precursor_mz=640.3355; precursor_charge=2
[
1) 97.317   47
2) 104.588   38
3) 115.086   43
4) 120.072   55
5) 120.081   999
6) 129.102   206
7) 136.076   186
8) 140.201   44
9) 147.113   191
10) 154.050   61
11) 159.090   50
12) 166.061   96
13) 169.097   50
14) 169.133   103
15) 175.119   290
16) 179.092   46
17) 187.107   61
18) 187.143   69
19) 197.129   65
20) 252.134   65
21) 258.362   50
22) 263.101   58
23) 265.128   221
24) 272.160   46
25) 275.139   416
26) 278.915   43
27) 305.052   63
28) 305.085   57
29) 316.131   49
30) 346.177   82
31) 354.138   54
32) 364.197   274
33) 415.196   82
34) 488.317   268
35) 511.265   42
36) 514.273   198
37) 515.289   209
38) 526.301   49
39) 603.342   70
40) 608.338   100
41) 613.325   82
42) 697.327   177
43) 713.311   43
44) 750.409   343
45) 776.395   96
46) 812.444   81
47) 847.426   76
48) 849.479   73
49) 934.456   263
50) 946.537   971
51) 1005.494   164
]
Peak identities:
175.119	y1
488.317	y4
603.342	y5
750.409	y6
849.479	y7
946.537	y8
187.107	b2
169.097	b2-H2O
316.131	b3-H2O
608.338	prec-CH4SO++
169.133	PV-CO internal
197.129	PV internal
263.101	FD internal
120.081	imm F
Sequence: VSM(ox)PVFDTVIR, probability 0.99
Modifications: oxidation on M3
Calculated mass: 1278.6642 Da
Share of listed intensity explained: 46%
Protein's organism: Sordaria macrospora
Precursor neutral mass: 1278.656 Da

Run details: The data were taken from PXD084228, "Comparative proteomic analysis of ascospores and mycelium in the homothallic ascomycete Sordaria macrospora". Organism(s): Sordaria macrospora. The sample: genotype: wild type; medium: SWG medium. Proteins were cut into peptides with trypsin. The spectra come from Q Exactive HF, and fragmentation was by HCD.